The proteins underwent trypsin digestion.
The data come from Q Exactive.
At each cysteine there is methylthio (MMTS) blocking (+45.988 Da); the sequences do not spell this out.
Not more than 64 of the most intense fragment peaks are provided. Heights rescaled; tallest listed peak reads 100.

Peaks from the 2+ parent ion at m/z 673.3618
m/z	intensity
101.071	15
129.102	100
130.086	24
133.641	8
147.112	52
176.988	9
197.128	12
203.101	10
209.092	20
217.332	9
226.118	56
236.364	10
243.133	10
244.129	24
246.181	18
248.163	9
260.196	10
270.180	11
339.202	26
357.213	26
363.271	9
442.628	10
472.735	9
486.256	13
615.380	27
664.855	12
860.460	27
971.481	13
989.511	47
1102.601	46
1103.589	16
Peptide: DKLENMGAQLVK
Probability: 99%
Other contenders: -
Elemental formula: C57H100N16O19S; Calculated monoisotopic mass: 1344.7071 Da; Precursor error: +1.4 ppm; Explained intensity: 76%; Observed mass: 1344.709 Da; Order not fixed by the main ion series: D1-K2, N5-M6, G7-L10
Matched peaks: 129.102 -> y1-18, 226.118 -> b2-18, 147.112 -> y1, 989.511 -> y9, 1102.601 -> y10, 615.380 -> y6, 860.460 -> y8, 357.213 -> b3, 339.202 -> b3-18, 130.086 -> y1-17, 244.129 -> b2, 246.181 -> y2, 101.071 -> Imm-Q, 486.256 -> b4, 664.855 -> parent-17^2, 243.133 -> int. LE